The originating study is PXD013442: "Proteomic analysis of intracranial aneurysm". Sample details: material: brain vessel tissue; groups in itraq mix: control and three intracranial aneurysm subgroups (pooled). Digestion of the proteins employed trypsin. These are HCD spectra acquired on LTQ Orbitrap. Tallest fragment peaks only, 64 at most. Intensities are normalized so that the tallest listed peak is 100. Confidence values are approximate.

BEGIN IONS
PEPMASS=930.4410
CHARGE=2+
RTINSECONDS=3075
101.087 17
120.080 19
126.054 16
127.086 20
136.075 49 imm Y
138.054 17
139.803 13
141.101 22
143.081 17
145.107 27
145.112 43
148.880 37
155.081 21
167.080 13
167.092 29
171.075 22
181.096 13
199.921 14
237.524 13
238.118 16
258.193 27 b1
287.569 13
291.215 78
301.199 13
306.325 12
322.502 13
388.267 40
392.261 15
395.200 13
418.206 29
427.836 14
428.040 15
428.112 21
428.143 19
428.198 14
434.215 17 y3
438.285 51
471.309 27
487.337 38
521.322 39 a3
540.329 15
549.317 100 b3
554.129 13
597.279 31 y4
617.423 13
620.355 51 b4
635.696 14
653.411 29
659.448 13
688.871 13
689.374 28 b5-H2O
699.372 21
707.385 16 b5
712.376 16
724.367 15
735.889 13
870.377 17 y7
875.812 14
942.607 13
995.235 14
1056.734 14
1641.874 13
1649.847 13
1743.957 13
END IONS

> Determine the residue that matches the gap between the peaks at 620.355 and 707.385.
Observed 87.030, residue mass 87.032, matched to serine (S).

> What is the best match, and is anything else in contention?
(itraq4)-LYQASPADSGEYVC(cam)R [very high]

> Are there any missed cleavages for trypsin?
No missed cleavages.

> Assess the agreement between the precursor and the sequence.
Error in ppm: +1.8 (calculated m/z 930.4394).